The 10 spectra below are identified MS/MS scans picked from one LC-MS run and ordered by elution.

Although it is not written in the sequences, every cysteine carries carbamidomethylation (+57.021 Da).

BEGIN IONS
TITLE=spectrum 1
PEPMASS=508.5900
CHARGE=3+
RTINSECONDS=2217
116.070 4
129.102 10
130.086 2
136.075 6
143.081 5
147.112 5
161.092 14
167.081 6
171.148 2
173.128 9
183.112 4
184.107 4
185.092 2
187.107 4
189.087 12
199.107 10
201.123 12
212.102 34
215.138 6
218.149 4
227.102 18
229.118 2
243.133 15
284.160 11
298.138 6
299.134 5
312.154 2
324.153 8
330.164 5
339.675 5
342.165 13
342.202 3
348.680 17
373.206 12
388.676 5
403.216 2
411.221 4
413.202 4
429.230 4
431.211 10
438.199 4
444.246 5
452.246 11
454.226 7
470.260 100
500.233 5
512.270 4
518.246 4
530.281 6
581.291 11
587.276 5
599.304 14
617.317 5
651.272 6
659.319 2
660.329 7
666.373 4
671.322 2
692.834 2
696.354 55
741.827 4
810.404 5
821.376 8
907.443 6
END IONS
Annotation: y1-18 (129.102) | y1-17 (130.086) | y1 (147.112) | a2 (161.092) | int. SP-18 (167.081) | int. SL-28 (173.128) | int. SL-18 (183.112) | int. PN-28 (184.107) | int. SP (185.092) | y3(2+) (187.107) | b2 (189.087) | int. PE-28 (199.107) | int. SL (201.123) | int. PN (212.102) | int. LE-28 (215.138) | int. PE (227.102) | int. EV (229.118) | int. LE (243.133) | b3-18 (284.160) | int. SPN (299.134) | int. SLE-18 (312.154) | int. PEP (324.153) | int. SLE (330.164) | y6-18(2+) (339.675) | int. LEV (342.202) | y6(2+) (348.680) | y3 (373.206) | a4 (403.216) | b4-18 (413.202) | int. SLEV (429.230) | b4 (431.211) | int. PNPE (438.199) | y4-18 (452.246) | y8(2+) (454.226) | y4 (470.260) | b5-18 (512.270) | b5 (530.281) | y5-18 (581.291) | y5 (599.304) | b6 (617.317) | y6 (696.354) | y7 (810.404) | y8 (907.443)
Putative IDs:
1. TSLEVSPNPEPPEK [confident]
Mass error: -2.2 ppm
Organism: Homo sapiens
Neutral mass: 1522.748 Da

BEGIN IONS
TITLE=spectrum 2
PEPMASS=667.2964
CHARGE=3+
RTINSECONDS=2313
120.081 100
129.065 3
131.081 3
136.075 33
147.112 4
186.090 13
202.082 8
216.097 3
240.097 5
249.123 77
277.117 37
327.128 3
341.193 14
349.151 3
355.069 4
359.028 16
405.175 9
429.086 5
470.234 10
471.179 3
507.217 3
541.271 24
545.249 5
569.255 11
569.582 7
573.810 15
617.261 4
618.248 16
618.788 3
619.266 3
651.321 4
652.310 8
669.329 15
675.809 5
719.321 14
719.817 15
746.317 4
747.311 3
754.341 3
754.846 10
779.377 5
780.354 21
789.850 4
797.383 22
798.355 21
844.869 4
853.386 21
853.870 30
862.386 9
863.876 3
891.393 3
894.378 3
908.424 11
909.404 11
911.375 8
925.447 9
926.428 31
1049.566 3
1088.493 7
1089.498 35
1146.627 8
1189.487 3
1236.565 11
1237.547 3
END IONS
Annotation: immonium F (120.081) | immonium Y (136.075) | y1 (147.112) | int. SN (202.082) | int. QS (216.097) | a2 (249.123) | b2 (277.117) | y3 (341.193) | int. SNF (349.151) | b3 (405.175) | y4 (470.234) | y5 (541.271) | y9(2+) (545.249) | y10(2+) (618.788) | y6-18 (651.321) | y6-17 (652.310) | y6 (669.329) | y11(2+) (675.809) | y12(2+) (719.321) | y12(2+) M+1 (719.817) | y13(2+) (754.846) | y7-18 (779.377) | y7-17 (780.354) | y14-17(2+) (789.850) | y7 (797.383) | y14(2+) (798.355) | y15-18(2+) (853.386) | y15-17(2+) (853.870) | y15(2+) (862.386) | y8-18 (908.424) | y8-17 (909.404) | b8 (911.375) | y8 (926.428) | y9 (1089.498) | y10 (1236.565)
Putative IDs:
1. FEQSASNFYQ(deam)QQAEGHK [confident]
Mass error: -1.7 ppm
Organism: Homo sapiens
Neutral mass: 1998.867 Da

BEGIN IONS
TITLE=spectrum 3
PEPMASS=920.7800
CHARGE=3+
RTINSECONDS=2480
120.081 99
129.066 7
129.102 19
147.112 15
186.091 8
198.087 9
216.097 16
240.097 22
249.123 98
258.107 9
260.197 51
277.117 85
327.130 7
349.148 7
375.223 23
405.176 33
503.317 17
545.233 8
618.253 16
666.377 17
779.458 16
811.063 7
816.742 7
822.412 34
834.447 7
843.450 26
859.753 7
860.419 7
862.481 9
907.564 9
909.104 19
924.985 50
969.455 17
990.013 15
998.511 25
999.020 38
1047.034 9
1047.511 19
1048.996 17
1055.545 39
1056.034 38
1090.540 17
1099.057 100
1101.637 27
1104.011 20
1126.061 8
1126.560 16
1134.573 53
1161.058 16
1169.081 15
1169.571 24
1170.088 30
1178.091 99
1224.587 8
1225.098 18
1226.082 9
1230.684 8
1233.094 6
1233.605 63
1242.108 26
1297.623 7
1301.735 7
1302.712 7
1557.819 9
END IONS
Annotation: immonium F (120.081) | y1-18 (129.102) | y1 (147.112) | int. QS-18 (198.087) | int. QS (216.097) | int. EQ-18 (240.097) | a2 (249.123) | int. EQ (258.107) | y2 (260.197) | b2 (277.117) | int. SNF (349.148) | y3 (375.223) | b3 (405.176) | y4 (503.317) | b5-18 (545.233) | y5 (666.377) | y6 (779.458) | y14-18(2+) (834.447) | y14(2+) (843.450) | y7 (907.564) | y15(2+) (924.985) | y16-17(2+) (990.013) | y16(2+) (998.511) | y16(2+) M+1 (999.020) | y17-17(2+) (1047.034) | y17(2+) (1055.545) | y18-17(2+) (1090.540) | y18(2+) (1099.057) | y9 (1101.637) | y19-17(2+) (1126.061) | y19-17(2+) M+1 (1126.560) | y19(2+) (1134.573) | y20-18(2+) (1169.081) | y20-17(2+) (1169.571) | y20(2+) (1178.091) | y10 (1230.684) | y21-18(2+) (1233.094) | y21-17(2+) (1233.605) | y21(2+) (1242.108) | y22-18(2+) (1297.623) | y11 (1301.735) | y13 (1557.819)
Putative IDs:
1. FEQSASNFYQQQAEGHKLYKDLK picked at isotope +1 [probable]
Organism: Homo sapiens
Neutral mass: 2759.318 Da (M+1 peak)

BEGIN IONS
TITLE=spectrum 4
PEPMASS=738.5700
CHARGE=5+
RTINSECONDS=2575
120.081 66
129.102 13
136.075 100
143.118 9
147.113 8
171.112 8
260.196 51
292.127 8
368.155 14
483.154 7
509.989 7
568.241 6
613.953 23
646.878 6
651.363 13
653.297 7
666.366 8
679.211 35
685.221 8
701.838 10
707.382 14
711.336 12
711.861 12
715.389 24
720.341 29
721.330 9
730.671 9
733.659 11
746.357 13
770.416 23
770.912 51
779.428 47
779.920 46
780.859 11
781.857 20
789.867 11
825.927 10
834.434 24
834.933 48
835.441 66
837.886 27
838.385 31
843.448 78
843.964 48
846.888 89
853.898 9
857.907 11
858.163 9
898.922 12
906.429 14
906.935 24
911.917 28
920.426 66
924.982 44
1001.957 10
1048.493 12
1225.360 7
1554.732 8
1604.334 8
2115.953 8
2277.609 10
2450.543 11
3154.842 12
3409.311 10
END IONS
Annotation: immonium F (120.081) | y1-18 (129.102) | immonium Y (136.075) | a2 (143.118) | y1 (147.113) | b2 (171.112) | y2 (260.196) | int. YQ (292.127) | b16(3+) (613.953) | y11(2+) (651.363) | b12-18(2+) (701.838) | y12(2+) (715.389) | b13(2+) (746.357) | y13-18(2+) (770.416) | y13-17(2+) (770.912) | y13(2+) (779.428) | b14-18(2+) (780.859) | b14(2+) (789.867) | y14-17(2+) (834.933) | y14-17(2+) M+1 (835.441) | b15-18(2+) (837.886) | b15-17(2+) (838.385) | y14(2+) (843.448) | b15(2+) (846.888) | b16-17(2+) (911.917) | b16(2+) (920.426) | y15(2+) (924.982) | b17(2+) (1001.957)
Putative IDs:
1. AVETKDERFEQSASNFYQQQAEGHKLYKDLK picked at isotope +1 [probable]
Organism: Homo sapiens
Neutral mass: 3687.814 Da (M+1 peak)

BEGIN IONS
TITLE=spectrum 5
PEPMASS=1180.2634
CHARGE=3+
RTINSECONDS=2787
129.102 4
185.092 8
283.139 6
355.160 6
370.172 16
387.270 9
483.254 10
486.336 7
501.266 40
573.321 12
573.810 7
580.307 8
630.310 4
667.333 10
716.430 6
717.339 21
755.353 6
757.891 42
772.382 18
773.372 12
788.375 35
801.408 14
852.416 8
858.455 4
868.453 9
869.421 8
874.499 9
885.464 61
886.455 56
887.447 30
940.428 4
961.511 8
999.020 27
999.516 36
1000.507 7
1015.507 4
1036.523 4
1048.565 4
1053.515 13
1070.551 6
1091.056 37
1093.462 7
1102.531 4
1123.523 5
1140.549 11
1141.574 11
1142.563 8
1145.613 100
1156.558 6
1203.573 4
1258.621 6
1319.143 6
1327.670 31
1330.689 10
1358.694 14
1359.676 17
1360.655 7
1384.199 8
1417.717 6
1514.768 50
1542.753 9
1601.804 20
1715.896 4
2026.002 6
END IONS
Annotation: int. PS (185.092) | int. GQP (283.139) | int. PSGQ (370.172) | y3 (387.270) | b9-17(2+) (483.254) | y4 (486.336) | y11(2+) (573.321) | y6 (716.430) | b7-17 (755.353) | y15(2+) (757.891) | b7 (772.382) | y16(2+) (801.408) | b8-17 (868.453) | y8 (874.499) | b8 (885.464) | y21(2+) (999.020) | y21(2+) M+1 (999.516) | y10 (1048.565) | y23(2+) (1091.056) | y24(2+) (1141.574) | y11 (1145.613) | y28-17(2+) (1319.143) | y28(2+) (1327.670) | y13 (1330.689) | b13 (1358.694) | y29(2+) (1384.199) | y14 (1417.717) | y15 (1514.768) | b15 (1542.753) | y16 (1601.804)
Putative IDs:
1. AKSQEEVLPSSTTPSPGGALSPSGQPSSSATEVVLR [probable]
Mass error: -3.2 ppm
Organism: Homo sapiens
Neutral mass: 3537.768 Da

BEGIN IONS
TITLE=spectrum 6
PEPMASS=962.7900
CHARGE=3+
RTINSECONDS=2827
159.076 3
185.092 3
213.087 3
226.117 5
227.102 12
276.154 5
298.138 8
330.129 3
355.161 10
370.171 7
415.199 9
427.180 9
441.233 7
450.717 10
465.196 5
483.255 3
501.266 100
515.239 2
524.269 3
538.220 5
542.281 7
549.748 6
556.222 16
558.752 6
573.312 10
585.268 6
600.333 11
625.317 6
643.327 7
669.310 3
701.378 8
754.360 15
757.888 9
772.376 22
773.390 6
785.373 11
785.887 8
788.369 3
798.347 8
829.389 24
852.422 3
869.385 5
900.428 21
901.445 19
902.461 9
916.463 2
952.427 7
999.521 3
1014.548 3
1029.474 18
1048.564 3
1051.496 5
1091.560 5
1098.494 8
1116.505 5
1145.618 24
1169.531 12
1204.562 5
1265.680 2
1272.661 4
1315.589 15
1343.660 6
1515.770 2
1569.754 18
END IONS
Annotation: y2 (276.154) | int. PEA (298.138) | int. EAE (330.129) | int. QPE (355.161) | int. PEAE (427.180) | y4-18 (483.255) | y4 (501.266) | int. PEAEE (556.222) | y5 (600.333) | int. PEAEEL (669.310) | y6 (701.378) | y14(2+) (785.373) | y8 (901.445) | y9 (1014.548) | y12 (1343.660) | y14 (1569.754)
Putative IDs:
1. (ac)-IGTETTEGAESAQPEAEELEATVPQEK [probable]
Mass error: +6.2 ppm
Organism: Homo sapiens
Neutral mass: 2885.348 Da

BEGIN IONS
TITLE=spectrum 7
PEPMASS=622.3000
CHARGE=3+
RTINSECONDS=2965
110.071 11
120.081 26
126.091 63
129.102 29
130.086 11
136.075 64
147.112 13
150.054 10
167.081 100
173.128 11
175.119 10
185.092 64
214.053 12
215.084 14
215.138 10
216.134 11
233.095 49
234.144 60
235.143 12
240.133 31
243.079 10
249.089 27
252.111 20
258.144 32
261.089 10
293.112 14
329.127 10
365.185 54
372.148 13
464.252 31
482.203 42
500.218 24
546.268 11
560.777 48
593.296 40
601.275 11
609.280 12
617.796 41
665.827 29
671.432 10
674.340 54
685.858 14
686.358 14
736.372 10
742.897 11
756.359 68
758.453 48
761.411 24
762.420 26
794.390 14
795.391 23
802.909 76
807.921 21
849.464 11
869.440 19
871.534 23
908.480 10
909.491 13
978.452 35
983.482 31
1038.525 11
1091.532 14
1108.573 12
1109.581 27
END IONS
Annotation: immonium H (110.071) | immonium K(ac)-17 (126.091) | y1-18 (129.102) | y1-17 (130.086) | immonium Y (136.075) | y1 (147.112) | y2-18 (216.134) | a2 (233.095) | y2 (234.144) | int. SK(ac)-18 (240.133) | b2-18 (243.079) | int. NH (252.111) | int. SK(ac) (258.144) | b2 (261.089) | int. YE (293.112) | y3 (365.185) | y4 (464.252) | b4-18 (500.218) | b9-18(2+) (546.268) | y9(2+) (560.777) | y5 (593.296) | y10-17(2+) (609.280) | y10(2+) (617.796) | y11-17(2+) (665.827) | y11(2+) (674.340) | y6 (756.359) | y13-17(2+) (794.390) | y13(2+) (802.909) | y7 (869.440) | b8-18 (978.452) | y8 (983.482) | b9-18 (1091.532)
Putative IDs:
1. EMSK(ac)LNHNLYEVMSK [probable]
2. (ac)-EMSKLNHNLYEVMSK [unlikely]
Positional isomers that this scan does not fully resolve.
Mass error: -4.1 ppm
Organism: Homo sapiens
Neutral mass: 1863.878 Da

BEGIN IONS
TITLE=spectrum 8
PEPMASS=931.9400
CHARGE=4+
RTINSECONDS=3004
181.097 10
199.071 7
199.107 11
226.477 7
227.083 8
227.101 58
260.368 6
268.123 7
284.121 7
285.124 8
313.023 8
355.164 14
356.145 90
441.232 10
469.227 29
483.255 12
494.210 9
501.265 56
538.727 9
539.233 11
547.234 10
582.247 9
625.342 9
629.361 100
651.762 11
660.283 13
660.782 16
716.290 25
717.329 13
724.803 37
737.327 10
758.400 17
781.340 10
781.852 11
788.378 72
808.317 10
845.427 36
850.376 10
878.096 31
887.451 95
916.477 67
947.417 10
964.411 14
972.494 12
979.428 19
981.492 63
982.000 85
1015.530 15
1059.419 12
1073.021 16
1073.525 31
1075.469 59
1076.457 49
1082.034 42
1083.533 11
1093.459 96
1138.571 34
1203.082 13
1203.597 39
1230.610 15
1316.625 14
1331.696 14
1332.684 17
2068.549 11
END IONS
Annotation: int. EPG (284.121) | int. PEE (356.145) | int. PEEL (469.227) | int. PGEAK (483.255) | int. HNQN (494.210) | y6 (629.361) | y7 (758.400) | y8 (845.427) | y17(2+) (887.451) | y9 (916.477) | y19-18(2+) (972.494) | y19(2+) (981.492) | y19(2+) M+1 (982.000) | y10 (1015.530) | b18(2+) (1075.469) | y12 (1230.610) | y13 (1331.696)
Putative IDs:
1. (ac)-ENENIHNQNPEELCTSPTLMTSQVASEPGEAKK [probable]
Mass error: +8.5 ppm
Organism: Homo sapiens
Neutral mass: 3723.731 Da

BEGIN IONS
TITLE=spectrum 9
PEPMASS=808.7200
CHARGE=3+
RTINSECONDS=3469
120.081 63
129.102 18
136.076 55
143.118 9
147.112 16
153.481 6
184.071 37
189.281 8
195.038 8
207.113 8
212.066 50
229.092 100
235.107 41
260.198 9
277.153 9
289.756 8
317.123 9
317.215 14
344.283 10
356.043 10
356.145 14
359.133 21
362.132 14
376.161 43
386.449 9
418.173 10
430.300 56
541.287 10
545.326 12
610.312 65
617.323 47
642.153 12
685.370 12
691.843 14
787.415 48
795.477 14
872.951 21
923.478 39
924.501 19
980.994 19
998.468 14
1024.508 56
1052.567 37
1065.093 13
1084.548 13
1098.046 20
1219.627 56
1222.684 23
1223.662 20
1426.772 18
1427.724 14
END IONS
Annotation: immonium F (120.081) | y1-18 (129.102) | y1 (147.112) | int. FS-28 (207.113) | b2-17 (212.066) | b2 (229.092) | int. FS (235.107) | y2 (260.198) | y3 (317.215) | b3-17 (359.133) | b3 (376.161) | y4 (430.300) | y5 (545.326) | y12(2+) (685.370) | y14(2+) (787.415) | y7 (795.477) | y16(2+) (872.951) | y17(2+) (923.478) | y8 (924.501) | y18(2+) (980.994) | y19(2+) (1024.508) | y9 (1052.567) | y20(2+) (1098.046) | y11 (1222.684) | y13 (1426.772)
Putative IDs:
1. NNFSDTGNFGFGIQEHIDLGIK picked at isotope +1 [probable]
Organism: Homo sapiens
Neutral mass: 2423.138 Da (M+1 peak)

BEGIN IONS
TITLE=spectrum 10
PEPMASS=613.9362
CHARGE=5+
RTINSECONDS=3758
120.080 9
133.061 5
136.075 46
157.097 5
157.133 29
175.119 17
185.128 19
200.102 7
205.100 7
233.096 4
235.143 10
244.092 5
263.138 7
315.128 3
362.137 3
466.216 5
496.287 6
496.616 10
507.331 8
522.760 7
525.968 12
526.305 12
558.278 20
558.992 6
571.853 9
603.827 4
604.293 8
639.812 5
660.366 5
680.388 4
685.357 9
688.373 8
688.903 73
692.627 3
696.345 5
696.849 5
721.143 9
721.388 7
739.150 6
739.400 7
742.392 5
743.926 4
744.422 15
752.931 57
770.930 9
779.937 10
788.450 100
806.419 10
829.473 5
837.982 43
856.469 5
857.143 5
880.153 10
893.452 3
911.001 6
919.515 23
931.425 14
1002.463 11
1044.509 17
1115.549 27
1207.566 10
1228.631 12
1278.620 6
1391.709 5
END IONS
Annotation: immonium F (120.080) | immonium Y (136.075) | a2 (157.133) | y1 (175.119) | b2 (185.128) | int. QA (200.102) | int. TM-28 (205.100) | int. TM (233.096) | int. YV-28 (235.143) | int. DQ (244.092) | int. YV (263.138) | int. ADQ (315.128) | int. TME (362.137) | y8(2+) (507.331) | y13(3+) (525.968) | y13(3+) M+1 (526.305) | b10(2+) (558.278) | y14(3+) (558.992) | y9(2+) (571.853) | y11-17(2+) (680.388) | y11(2+) (688.903) | b12(2+) (696.345) | b12(2+) M+1 (696.849) | y12-18(2+) (743.926) | y12-17(2+) (744.422) | y12(2+) (752.931) | y13-17(2+) (779.937) | y13(2+) (788.450) | y14-17(2+) (829.473) | y14(2+) (837.982) | y21(3+) (856.469) | y22(3+) (880.153) | y15-17(2+) (911.001) | y15(2+) (919.515) | b10 (1115.549) | b11 (1228.631)
Putative IDs:
1. LADQAVRTMEIYVAQFSEIKERIAKR [probable]
Mass error: -1.5 ppm
Organism: Homo sapiens
Neutral mass: 3064.645 Da

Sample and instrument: Taxon: Homo sapiens. Protease used: trypsin. MS/MS fragmentation: HCD.